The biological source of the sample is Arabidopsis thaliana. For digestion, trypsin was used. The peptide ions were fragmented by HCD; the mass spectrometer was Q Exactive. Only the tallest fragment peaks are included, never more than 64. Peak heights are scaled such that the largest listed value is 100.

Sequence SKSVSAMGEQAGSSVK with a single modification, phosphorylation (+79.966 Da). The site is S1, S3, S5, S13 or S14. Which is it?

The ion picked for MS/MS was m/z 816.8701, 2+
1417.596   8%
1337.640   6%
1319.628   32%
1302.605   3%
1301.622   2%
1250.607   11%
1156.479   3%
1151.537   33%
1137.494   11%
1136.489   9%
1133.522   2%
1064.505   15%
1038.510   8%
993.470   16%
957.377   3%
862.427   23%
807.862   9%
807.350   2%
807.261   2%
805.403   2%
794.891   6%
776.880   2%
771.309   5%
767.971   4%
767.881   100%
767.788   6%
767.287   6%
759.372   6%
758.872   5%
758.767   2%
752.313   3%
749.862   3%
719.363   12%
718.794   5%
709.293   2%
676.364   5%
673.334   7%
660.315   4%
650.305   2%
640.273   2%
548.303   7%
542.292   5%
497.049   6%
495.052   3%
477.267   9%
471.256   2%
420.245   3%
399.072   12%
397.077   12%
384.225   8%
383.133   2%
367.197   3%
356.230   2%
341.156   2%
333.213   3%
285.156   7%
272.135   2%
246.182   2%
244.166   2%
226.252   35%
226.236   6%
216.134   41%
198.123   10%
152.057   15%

The site is S3: SKS[Phospho]VSAMGEQAGSSVK. A modification at S3 accounts for b2+ at 216.134 and y14+ at 1417.596, whereas one at S1 does not. Putting the modification on S3 matches b3+ at 383.133, y12+ at 1151.537 and y13+ at 1250.607; putting it on S5 does not. On the basis of y9+ at 862.427, y10+ at 993.470 and y12+ at 1151.537, the site that fits is S3, not S13.

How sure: 0.95
Fragment assignments: 198.123 b2-H2O+; 216.134 b2+; 246.182 y2+; 285.156 b3-H3PO4+; 333.213 y3+; 383.133 b3+; 384.225 b4-H3PO4+; 420.245 y4+; 471.256 b5-H3PO4+; 477.267 y5+; 542.292 b6-H3PO4+; 548.303 y6+; 640.273 b6+; 660.315 y14-H3PO4++; 673.334 b7-H3PO4+; 676.364 y7+; 767.881 precursor-H3PO4++; 771.309 b7+; 805.403 y8+; 807.862 precursor-H2O++; 862.427 y9+; 957.377 b9+; 993.470 y10+; 1064.505 y11+; 1133.522 y12-H2O+; 1151.537 y12+; 1156.479 b11+; 1250.607 y13+; 1319.628 y14-H3PO4+; 1417.596 y14+